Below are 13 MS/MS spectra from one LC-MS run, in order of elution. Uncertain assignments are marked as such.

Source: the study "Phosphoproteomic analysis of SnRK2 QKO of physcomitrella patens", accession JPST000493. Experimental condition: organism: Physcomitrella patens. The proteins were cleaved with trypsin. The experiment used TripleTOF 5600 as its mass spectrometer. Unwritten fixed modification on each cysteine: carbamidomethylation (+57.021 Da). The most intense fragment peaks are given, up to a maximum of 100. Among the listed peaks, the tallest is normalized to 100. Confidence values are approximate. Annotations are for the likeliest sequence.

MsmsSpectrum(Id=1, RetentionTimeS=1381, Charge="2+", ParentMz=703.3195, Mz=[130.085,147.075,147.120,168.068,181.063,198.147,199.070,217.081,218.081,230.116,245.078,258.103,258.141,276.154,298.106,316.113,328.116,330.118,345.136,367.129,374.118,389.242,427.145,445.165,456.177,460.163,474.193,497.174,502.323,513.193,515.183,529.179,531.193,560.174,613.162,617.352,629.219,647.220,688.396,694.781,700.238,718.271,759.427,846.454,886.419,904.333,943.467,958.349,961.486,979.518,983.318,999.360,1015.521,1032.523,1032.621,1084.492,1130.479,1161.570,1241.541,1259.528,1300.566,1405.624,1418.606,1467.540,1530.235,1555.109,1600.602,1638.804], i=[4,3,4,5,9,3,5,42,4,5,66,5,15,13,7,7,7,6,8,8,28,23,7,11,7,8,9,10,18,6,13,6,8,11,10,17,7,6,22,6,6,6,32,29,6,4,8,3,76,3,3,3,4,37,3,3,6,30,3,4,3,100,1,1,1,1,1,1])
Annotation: y9 at 961.486, b2 at 245.078, a2 at 217.081, y10 at 1032.523, y7 at 759.427, y11 at 1161.570, y8 at 846.454, b3 at 374.118, y3 at 389.242, y6 at 688.396, y4 at 502.323, y5 at 617.352, y2-H2O at 258.141, y2 at 276.154, b5 at 560.174, b4 at 445.165, y9-H2O at 943.467, internal EAD at 316.113, b4-H2O at 427.145, internal EAD-H2O at 298.106, b6 at 647.220, b11 at 1130.479, b7-H2O at 700.238, internal SAA at 230.116, y1-NH3 at 130.085, b12 at 1259.528, b9 at 904.333, b12-H2O at 1241.541
Peptide: DEEADSAADLLEK
Confidence: almost certain, 99%
Backbone bonds with an ion: 11 of 12; Observed mass: 1404.624 Da

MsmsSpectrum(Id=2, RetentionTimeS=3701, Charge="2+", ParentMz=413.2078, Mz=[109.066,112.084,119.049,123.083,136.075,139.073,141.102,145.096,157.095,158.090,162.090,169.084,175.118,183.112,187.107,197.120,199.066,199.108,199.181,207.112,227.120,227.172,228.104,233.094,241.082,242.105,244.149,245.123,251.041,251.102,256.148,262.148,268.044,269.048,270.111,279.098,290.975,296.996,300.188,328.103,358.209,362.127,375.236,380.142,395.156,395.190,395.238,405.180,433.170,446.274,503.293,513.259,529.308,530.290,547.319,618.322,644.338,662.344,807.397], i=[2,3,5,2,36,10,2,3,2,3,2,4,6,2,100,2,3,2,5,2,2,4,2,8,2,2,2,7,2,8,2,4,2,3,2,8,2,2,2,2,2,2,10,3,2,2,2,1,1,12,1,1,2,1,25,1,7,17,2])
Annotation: immonium Y at 136.075, y5 at 547.319, y6 at 662.344, y4 at 446.274, y3 at 375.236, b2 at 279.098, a2 at 251.102, y2-NH3 at 245.123, y6-H2O at 644.338, y1 at 175.118, y2 at 262.148, y1-NH3 at 158.090, b3 at 380.142, y3-NH3 at 358.209, y5-H2O at 529.308, b4-H2O at 433.170, y5-NH3 at 530.290
Peptide: YDTALSR
Confidence: almost certain, 99%
Backbone bonds with an ion: 6 of 6; Observed mass: 824.401 Da

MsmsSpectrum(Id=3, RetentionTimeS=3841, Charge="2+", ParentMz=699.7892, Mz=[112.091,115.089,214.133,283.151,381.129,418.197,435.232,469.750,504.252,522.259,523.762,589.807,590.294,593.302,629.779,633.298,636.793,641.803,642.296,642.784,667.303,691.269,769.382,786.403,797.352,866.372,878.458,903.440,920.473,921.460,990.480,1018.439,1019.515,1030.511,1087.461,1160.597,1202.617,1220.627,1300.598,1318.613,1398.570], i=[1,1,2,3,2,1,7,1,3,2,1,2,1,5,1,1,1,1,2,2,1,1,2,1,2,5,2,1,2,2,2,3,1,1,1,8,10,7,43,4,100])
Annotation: precursor at 1398.570, y3 at 435.232, b7-H3PO4 at 866.372, b3-H3PO4 at 283.151, y4-H3PO4 at 504.252, y7 at 1018.439, y7-H3PO4 at 920.473, b3 at 381.129, b6 at 797.352, b2 at 214.133, precursor-NH3(2+) at 691.269, y8-H3PO4 at 1087.461
Peptide: GRS(ph)PRYS(ph)PYR
Confidence: highly likely, 90%
Backbone bonds with an ion: 4 of 9; Observed mass: 1397.564 Da

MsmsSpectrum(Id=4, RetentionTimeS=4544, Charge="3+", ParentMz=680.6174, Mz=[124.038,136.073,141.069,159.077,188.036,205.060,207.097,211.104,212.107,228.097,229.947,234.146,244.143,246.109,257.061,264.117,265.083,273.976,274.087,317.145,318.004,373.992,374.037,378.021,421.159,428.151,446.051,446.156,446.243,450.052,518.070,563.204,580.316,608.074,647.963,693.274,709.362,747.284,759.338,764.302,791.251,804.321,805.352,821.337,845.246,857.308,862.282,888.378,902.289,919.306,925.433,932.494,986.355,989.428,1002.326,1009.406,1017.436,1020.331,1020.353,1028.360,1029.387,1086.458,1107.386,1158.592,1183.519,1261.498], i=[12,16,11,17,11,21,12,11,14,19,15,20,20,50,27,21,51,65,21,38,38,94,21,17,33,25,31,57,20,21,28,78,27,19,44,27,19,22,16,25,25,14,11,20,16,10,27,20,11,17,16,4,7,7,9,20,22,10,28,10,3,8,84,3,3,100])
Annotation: precursor-H3PO4(3+) at 647.963, y5 at 580.316, b9-H3PO4 at 1017.436, b8-H3PO4 at 888.378, b2 at 244.143, y6 at 709.362, immonium Y at 136.073, b7-H3PO4 at 759.338, y8 at 925.433, b7 at 857.308, b8 at 986.355, y10 at 1183.519
Peptide: SRPS(ph)YGEEESEEGGYRK
Confidence: more likely than not, 65%
Next best: S(ph)RPSYGEEESEEGGYRK, less likely, 20%
These differ only in where the modification sits.
Observed mass: 2038.830 Da

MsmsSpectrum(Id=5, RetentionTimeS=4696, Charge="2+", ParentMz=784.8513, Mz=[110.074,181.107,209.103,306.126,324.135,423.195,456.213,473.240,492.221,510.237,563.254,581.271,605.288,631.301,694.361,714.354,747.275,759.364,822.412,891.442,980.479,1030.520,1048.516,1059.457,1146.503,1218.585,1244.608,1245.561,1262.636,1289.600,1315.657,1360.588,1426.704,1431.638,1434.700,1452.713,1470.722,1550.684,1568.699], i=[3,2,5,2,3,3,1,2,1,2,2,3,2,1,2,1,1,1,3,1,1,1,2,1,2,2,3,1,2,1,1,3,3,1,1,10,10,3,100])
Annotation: precursor at 1568.699, b2 at 209.103, b3 at 324.135, b8 at 822.412, y13 at 1360.588, b4 at 423.195, b6 at 581.271, b6-H2O at 563.254, b7 at 694.361, y11 at 1146.503, a2 at 181.107, y13-H3PO4 at 1262.636, y11-H3PO4 at 1048.516, b5 at 510.237, y12 at 1245.561, b9-H2O at 891.442, b10 at 980.479, y14 at 1431.638, b5-H2O at 492.221, y10 at 1059.457
Peptide: HADVSALQSATSSS(ph)K
Confidence: less likely, 35%
Next best: HADVSALQSATS(ph)SSK, less likely, 25%; HADVSALQSATSS(ph)SK, less likely, 20%; HADVSALQSAT(ph)SSSK, less likely, 15%
These differ only in where the modification sits.
Observed mass: 1567.688 Da

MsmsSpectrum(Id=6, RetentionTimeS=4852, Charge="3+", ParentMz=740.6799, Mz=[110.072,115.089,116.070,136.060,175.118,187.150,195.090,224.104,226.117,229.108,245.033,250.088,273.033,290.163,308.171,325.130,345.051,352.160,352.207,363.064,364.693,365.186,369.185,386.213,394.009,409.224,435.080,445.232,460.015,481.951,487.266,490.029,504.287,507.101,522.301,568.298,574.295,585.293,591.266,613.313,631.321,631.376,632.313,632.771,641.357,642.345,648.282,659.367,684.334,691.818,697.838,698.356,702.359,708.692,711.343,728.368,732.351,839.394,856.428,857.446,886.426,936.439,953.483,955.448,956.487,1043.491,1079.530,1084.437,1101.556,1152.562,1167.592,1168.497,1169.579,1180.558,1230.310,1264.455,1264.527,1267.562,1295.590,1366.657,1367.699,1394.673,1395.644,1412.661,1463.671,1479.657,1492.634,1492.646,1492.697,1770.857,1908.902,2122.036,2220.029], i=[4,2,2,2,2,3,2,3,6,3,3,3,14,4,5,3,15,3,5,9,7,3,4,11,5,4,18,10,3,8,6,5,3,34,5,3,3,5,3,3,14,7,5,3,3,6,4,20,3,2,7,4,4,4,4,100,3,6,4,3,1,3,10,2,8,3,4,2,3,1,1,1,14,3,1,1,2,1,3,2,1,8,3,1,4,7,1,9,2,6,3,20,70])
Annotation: y7 at 728.368, precursor at 2220.029, b6 at 659.367, y6 at 631.321, b12-H3PO4 at 1169.579, y3 at 386.213, y9 at 953.483, internal HGLH at 445.232, b14 at 1492.646, b14-H3PO4 at 1394.673, b9 at 956.487, y7(2+) at 364.693, b14-H3PO4(2+) at 697.838, internal PQ at 226.117, y4 at 487.266, y8-NH3 at 839.394, y18-H3PO4 at 1770.857, internal LHG at 308.171, b5 at 522.301, b12-H3PO4(2+) at 585.293, b4 at 409.224, y15-H3PO4 at 1463.671, y8 at 856.428, y3-NH3 at 369.185, immonium H at 110.072, y11-H3PO4 at 1079.530, y7-NH3 at 711.343, y6-H2O at 613.313, b6-H2O at 641.357, b5-H2O at 504.287, y12(2+) at 632.771, y5 at 574.295, y15-H3PO4(2+) at 732.351, y13-H3PO4 at 1295.590, y9-NH3 at 936.439, internal HG at 195.090, y1 at 175.118, y12 at 1264.527, y14-H3PO4 at 1366.657, b12 at 1267.562
Peptide: TLHGLHPAESGS(ph)PQPGSTPNR
Confidence: highly likely, 85%
Next best: TLHGLHPAES(ph)GSPQPGSTPNR, less likely, 15%
These differ only in where the modification sits.
Backbone bonds with an ion: 12 of 20; Observed mass: 2219.018 Da

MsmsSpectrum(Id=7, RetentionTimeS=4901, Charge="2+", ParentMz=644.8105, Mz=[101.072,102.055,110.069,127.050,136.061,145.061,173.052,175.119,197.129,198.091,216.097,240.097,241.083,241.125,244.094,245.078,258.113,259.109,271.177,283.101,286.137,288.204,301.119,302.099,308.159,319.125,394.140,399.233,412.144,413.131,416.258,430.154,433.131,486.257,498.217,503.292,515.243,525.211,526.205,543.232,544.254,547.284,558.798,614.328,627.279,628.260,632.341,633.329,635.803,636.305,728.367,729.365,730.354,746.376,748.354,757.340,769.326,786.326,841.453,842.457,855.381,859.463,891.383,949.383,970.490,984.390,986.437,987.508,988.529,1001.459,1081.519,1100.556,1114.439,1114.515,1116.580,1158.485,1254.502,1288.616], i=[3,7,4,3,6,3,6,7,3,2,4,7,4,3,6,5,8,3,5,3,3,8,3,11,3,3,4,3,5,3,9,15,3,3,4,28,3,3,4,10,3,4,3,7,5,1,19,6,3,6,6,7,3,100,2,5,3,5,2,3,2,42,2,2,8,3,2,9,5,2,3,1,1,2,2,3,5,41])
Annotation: y6 at 746.376, y7 at 859.463, precursor at 1288.616, y4 at 503.292, y5 at 632.341, b4 at 430.154, b3 at 302.099, b5 at 543.232, y8 at 987.508, y3 at 416.258, y8-NH3 at 970.490, y2 at 288.204, y6-NH3 at 729.365, immonium E at 102.055, y1 at 175.119, y5-H2O at 614.328, precursor-NH3(2+) at 636.305, internal NE at 244.094, y6-H2O at 728.367, b7 at 786.326, internal DE at 245.078, b4-H2O at 412.144, y2-NH3 at 271.177, internal SQ at 216.097, b5-NH3 at 526.205, a5 at 515.243, immonium Q at 101.072, y3-NH3 at 399.233, a2 at 145.061, b4-NH3 at 413.131, b9-NH3 at 984.390, y5-NH3(2+) at 308.159, precursor-H2O(2+) at 635.803, y9 at 1116.580, b10 at 1114.515, y7-H2O at 841.453
Peptide: GDEQINESQIR
Confidence: almost certain, 99%
Backbone bonds with an ion: 9 of 10; Observed mass: 1287.606 Da

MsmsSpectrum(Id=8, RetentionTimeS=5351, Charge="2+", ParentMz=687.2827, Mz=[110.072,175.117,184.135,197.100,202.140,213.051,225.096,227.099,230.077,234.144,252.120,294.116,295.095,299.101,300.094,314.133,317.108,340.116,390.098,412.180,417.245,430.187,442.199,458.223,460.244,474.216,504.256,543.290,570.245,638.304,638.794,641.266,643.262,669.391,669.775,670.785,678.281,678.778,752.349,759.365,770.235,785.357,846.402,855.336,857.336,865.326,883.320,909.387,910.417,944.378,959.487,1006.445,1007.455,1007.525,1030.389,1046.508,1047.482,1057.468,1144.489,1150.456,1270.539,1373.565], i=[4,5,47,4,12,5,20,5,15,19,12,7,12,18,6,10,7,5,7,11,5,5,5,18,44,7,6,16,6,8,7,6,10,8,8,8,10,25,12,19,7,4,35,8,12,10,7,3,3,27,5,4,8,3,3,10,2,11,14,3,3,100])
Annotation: y8-H3PO4 at 846.402, y8 at 944.378, precursor-NH3(2+) at 678.778, y7-H3PO4 at 759.365, b3-H2O at 299.101, y5-H3PO4 at 543.290, b2 at 230.077, y10 at 1144.489, y7 at 857.336, y9 at 1057.468, b4-H2O at 412.180, precursor-H2O(2+) at 678.281, y10-H3PO4 at 1046.508, precursor-H3PO4(2+) at 638.304, b3 at 317.108, y5 at 641.266, b4 at 430.187, y9-H3PO4 at 959.487, y1 at 175.117, b2-NH3 at 213.051, y3 at 417.245
Peptide: NDSLSSEGS(ph)LER
Confidence: almost certain, 99%
Backbone bonds with an ion: 7 of 11; Observed mass: 1372.551 Da

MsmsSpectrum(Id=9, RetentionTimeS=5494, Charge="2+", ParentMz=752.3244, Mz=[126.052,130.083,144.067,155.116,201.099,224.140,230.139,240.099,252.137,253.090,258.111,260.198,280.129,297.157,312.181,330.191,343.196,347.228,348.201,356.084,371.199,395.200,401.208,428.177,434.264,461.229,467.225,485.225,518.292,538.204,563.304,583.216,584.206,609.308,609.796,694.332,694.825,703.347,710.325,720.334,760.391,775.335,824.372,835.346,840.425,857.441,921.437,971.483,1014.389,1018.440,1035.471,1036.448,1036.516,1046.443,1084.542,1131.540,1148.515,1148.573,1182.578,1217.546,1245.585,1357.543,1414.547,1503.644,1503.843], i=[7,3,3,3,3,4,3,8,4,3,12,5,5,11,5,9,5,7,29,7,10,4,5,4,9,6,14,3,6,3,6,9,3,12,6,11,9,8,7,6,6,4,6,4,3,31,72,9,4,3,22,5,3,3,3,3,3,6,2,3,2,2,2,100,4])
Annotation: precursor at 1503.644, y8 at 921.437, y8-CH4SO at 857.441, y9 at 1035.471, b3-H3PO4 at 258.111, b4-H3PO4 at 371.199, y4 at 434.264, b5 at 583.216, y9-CH4SO at 971.483, precursor-H3PO4(2+) at 703.347, y3 at 347.228, y6 at 710.325, b3 at 356.084, y7 at 824.372, y10 at 1148.573, y8(2+) at 461.229, y5 at 563.304, y11-NH3(2+) at 609.796, y2 at 260.198, y9-NH3 at 1018.440, y10-NH3 at 1131.540, b12 at 1357.543
Peptide: TS(ph)SLNPNM(ox)ESSLK
Confidence: less likely, 35%
Next best: TSS(ph)LNPNM(ox)ESSLK, less likely, 30%; T(ph)SSLNPNM(ox)ESSLK, less likely, 30%
These differ only in where the modification sits.
Observed mass: 1502.634 Da

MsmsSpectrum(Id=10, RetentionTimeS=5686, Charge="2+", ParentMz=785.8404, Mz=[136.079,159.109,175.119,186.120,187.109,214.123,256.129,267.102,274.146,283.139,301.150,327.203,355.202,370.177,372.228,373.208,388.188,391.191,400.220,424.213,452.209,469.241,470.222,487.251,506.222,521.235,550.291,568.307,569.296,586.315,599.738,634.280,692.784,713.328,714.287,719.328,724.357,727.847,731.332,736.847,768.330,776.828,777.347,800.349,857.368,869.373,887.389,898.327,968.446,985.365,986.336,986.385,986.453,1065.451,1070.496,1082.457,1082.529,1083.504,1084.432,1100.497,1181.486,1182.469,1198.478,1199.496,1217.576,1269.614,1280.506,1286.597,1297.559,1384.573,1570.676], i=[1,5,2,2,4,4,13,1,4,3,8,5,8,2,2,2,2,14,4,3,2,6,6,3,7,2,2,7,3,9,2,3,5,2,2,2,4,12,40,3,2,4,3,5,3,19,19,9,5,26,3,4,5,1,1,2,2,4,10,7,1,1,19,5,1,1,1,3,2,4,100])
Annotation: precursor at 1570.676, y7 at 731.332, y9 at 985.365, y9-H3PO4 at 887.389, y11 at 1198.478, y3 at 391.191, b3-H2O at 256.129, y10 at 1084.432, y8 at 898.327, b6 at 586.315, b4-H2O at 355.202, internal SVN at 301.150, b6-H2O at 568.307, y11-H3PO4 at 1100.497, y4 at 506.222, b5-H2O at 469.241, b5-NH3 at 470.222, y13(2+) at 692.784, y8-H3PO4 at 800.349, y10-H3PO4 at 986.453, b2 at 187.109, y13 at 1384.573, precursor-H2O(2+) at 776.828, internal VSVN at 400.220, y6 at 634.280, b6-NH3 at 569.296, precursor-H3PO4(2+) at 736.847, b5 at 487.251, internal SVN-H2O at 283.139, y13-H3PO4 at 1286.597, y1 at 175.119, y7-H2O at 713.328, b12-H3PO4 at 1082.529, b4 at 373.208, y11(2+) at 599.738, y12 at 1297.559, b11 at 1065.451, y12-NH3 at 1280.506
Peptide: SVSVNVSS(ph)PGADSER
Confidence: almost certain, 99%
Backbone bonds with an ion: 11 of 14; Observed mass: 1569.666 Da

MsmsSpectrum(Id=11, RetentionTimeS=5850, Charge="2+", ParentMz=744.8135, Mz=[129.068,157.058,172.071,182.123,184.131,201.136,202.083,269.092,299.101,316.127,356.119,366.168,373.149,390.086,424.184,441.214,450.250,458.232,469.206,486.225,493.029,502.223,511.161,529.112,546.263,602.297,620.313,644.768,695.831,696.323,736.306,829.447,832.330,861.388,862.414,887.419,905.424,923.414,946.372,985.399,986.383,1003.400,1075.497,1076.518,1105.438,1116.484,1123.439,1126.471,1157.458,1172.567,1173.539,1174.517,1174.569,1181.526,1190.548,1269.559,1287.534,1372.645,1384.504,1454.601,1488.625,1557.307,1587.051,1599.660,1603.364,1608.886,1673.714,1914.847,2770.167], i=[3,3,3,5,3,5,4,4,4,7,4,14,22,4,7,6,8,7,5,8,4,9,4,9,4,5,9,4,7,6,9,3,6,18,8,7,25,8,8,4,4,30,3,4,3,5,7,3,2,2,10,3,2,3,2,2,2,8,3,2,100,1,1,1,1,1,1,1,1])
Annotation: precursor at 1488.625, y9 at 1003.400, y9-H3PO4 at 905.424, b4 at 373.149, precursor-NH3(2+) at 736.306, y6-H3PO4 at 620.313, b5 at 486.225, y4 at 450.250, y8 at 946.372, b3 at 316.127, precursor-H3PO4(2+) at 695.831, y7 at 832.330, b5-NH3 at 469.206, y10 at 1116.484, y9-NH3 at 986.383, b2 at 202.083, b3-NH3 at 299.101, b4-NH3 at 356.119, y9-H2O at 985.399, y12-H2O at 1269.559, y12 at 1287.534
Peptide: NSNGIGNNTS(ph)GAFR
Confidence: more likely than not, 70%
Next best: NSNGIGNNT(ph)SGAFR, less likely, 25%
These differ only in where the modification sits.
Observed mass: 1487.612 Da

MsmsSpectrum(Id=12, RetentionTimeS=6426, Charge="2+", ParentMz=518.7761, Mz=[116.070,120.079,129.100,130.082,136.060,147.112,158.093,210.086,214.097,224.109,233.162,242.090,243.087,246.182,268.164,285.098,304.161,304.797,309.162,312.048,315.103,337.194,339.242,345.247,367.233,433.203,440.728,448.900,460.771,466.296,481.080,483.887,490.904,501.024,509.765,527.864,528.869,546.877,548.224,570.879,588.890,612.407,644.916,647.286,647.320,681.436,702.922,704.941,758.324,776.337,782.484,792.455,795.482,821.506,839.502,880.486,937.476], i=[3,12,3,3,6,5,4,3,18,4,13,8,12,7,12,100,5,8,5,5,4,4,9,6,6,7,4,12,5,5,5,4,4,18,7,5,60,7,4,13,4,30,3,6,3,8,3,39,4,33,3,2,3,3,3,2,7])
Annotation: y6 at 612.407, y7-H3PO4 at 681.436, precursor-H2O(2+) at 509.765, y2 at 246.182, y9 at 937.476, y3 at 345.247, y1 at 147.112, y8(2+) at 440.728, a2 at 129.100, y9-H3PO4 at 839.502, y8-H3PO4 at 782.484, b9-H3PO4 at 792.455
Peptide: VGTS(ph)PGLVVK
Confidence: highly likely, 90%
Backbone bonds with an ion: 6 of 9; Observed mass: 1035.538 Da

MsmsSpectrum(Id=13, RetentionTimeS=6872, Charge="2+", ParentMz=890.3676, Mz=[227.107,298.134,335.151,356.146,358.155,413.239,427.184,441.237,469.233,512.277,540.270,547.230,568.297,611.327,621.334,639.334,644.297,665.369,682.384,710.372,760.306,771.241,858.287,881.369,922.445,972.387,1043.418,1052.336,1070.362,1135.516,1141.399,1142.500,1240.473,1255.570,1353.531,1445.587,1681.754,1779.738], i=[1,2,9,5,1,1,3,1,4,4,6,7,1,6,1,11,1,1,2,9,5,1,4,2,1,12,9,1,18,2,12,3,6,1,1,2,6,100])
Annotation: precursor at 1779.738, y9 at 1070.362, y10 at 1141.399, y9-H3PO4 at 972.387, b6 at 639.334, y10-H3PO4 at 1043.418, y2 at 335.151, b7 at 710.372, y4 at 547.230, y11 at 1240.473, b5 at 540.270, internal PEE at 356.146, y7-H3PO4 at 760.306, y7 at 858.287, internal PEEL at 469.233, b4 at 427.184, y11-H3PO4 at 1142.500, b12-H3PO4 at 1135.516, b14 at 1445.587, precursor-H2O(2+) at 881.369, internal PEELV at 568.297, y6 at 771.241, b9 at 922.445, b6-H2O at 621.334, y12 at 1353.531, internal ELVA at 413.239, y12-H3PO4 at 1255.570, y9-H2O at 1052.336
Peptide: APEELVAPDSGS(ph)PDCR
Confidence: highly likely, 95%
Backbone bonds with an ion: 8 of 15; Observed mass: 1778.721 Da